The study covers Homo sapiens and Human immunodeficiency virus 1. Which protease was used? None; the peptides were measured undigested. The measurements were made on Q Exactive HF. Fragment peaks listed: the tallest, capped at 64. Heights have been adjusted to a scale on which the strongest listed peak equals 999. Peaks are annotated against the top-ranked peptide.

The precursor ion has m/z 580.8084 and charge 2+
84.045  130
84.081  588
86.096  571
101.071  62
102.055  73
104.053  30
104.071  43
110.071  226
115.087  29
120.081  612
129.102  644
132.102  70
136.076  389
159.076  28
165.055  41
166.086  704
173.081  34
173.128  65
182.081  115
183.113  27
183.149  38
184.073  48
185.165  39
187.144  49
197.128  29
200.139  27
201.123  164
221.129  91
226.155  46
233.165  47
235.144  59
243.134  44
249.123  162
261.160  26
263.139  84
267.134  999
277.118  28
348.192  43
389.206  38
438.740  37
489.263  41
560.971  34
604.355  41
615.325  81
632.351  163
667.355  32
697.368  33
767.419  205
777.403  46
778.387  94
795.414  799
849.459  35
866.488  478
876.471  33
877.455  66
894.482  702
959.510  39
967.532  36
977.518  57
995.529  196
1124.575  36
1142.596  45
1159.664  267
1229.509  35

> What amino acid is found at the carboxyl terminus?
Phenylalanine, written F.

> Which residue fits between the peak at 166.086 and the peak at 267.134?
Taking the difference yields 101.048, in agreement with threonine (T), residue mass 101.048.

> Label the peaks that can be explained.
y1 166.086
y2 267.134
b5 632.351
b6 795.414
b7 894.482
b8 995.529
y2-18 249.123
y3-18 348.192
b5-17 615.325
b6-18 777.403
b6-17 778.387
b6-18(2+) 389.206
b7-18 876.471
b7-17 877.455
b7-18(2+) 438.740
b8-18 977.518
b8-18(2+) 489.263
a1 101.071
a5 604.355
a6 767.419
a7 866.488
a8 967.532
int(VT-28) 173.128
int(VT-18) 183.113
int(VT) 201.123
int(FL-28) 233.165
int(YV-28) 235.144
int(FL) 261.160
int(YV) 263.139
Q-17 immonium 84.045
L/I immonium 86.096
F immonium 120.081
Y immonium 136.076

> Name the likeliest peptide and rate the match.
QSRFLYVTF (99%)

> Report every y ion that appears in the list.
y1 and y2.

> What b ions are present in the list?
b5, b6, b7 and b8.